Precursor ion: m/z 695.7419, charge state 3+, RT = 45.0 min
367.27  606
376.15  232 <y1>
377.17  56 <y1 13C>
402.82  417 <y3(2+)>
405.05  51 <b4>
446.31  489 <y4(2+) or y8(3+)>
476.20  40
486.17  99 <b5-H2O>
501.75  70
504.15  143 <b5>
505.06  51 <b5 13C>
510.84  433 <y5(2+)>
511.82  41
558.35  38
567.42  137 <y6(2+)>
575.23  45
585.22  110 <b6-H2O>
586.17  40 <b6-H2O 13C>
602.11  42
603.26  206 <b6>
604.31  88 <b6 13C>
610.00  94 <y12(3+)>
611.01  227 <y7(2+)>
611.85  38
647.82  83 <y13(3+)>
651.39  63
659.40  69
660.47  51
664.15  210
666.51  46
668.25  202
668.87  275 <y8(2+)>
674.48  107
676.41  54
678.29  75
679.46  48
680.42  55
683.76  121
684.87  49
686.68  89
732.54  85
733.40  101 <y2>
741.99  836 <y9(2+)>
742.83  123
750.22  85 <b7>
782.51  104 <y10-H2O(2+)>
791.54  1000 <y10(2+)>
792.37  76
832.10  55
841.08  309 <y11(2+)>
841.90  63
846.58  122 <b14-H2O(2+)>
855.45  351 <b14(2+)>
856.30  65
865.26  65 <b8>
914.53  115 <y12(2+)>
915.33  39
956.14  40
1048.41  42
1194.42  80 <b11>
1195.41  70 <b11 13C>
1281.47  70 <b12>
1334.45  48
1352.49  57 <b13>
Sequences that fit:
1. GSIFVVFDSIESAK(tmt)K(tmt), 99%
Precursor error: +5.5 ppm; Bonds covered: 13 of 14; Source protein: Lupus La protein (SSB, P05455); Location: 152-166; Precursor neutral mass: 2084.204 Da

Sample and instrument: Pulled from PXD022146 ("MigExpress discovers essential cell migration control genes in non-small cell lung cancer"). Species sampled: Homo sapiens. Urea lysis, in-solution tryptic digestion, SepPAK cleanup, TMT10plex labelling, trimodal mixed-mode fractionation into 32 fractions; DDA multi-notch MS3 on Orbitrap Fusion Lumos, 1 h gradient per fraction. Experimental condition: material: cultured cells (cell lysate); medium: RPMI with 10% FBS. Digestion was done with trypsin. The spectra come from Orbitrap Fusion Lumos, and fragmentation was by CID. Fragment m/z values are accurate only to about 0.5.